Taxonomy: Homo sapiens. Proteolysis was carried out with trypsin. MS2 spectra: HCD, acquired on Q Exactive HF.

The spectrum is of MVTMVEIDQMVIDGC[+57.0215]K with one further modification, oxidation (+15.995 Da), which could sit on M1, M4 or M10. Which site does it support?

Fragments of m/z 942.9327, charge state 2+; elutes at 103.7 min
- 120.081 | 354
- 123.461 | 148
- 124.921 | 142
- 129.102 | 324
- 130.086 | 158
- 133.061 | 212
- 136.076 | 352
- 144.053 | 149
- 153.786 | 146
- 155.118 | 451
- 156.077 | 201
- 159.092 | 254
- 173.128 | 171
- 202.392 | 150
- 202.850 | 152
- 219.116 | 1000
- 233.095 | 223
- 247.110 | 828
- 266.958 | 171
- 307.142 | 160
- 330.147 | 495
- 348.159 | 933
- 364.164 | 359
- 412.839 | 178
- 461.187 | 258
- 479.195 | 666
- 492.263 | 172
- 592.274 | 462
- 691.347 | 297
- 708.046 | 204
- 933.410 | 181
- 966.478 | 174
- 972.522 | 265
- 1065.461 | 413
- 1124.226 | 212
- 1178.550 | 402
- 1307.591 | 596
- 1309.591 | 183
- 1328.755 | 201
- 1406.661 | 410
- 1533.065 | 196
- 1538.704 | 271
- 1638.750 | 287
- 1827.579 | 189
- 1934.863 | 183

The modification is assigned to M1: M[+15.9949]VTMVEIDQMVIDGC[+57.0215]K. Modification at M1 explains b2 at 247.110, b3 at 348.159 and y14 at 1638.750; modification at M4 does not. The signal assigned to b2 at 247.110, b3 at 348.159 and y11 at 1307.591 is compatible with M1 and not with M10.

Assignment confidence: secure, 99%
Assigned peaks:
y1-H2O: 129.102
y1-NH3: 130.086
a2: 219.116
int(TM): 233.095
b2: 247.110
y2: 307.142
b3-H2O: 330.147
b3: 348.159
y3: 364.164
b4-H2O: 461.187
b4: 479.195
y5: 592.274
y6: 691.347
y8-NH3: 933.410
y9: 1065.461
y10: 1178.550
y11: 1307.591
b12: 1406.661
y14: 1638.750